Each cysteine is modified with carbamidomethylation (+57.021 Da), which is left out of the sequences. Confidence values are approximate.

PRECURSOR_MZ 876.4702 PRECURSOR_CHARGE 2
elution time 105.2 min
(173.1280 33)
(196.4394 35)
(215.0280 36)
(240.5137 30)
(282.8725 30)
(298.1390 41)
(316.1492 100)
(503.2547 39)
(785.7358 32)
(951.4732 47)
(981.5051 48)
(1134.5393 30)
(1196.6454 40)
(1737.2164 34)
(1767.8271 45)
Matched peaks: {"b3": 316.1492, "y8": 981.5051, "b3-H2O": 298.1390, "y4": 503.2547}
Peptide matches:
1) IDSIQTLIDHINNQK [60%]
Neutral mass: 1750.926 Da

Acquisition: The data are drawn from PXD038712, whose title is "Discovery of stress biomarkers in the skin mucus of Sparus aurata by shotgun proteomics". Taxon: Sparus aurata. Conditions of this sample: material: skin mucus; treatment: hypoxia. Cleaved with trypsin. MS instrument: Q Exactive.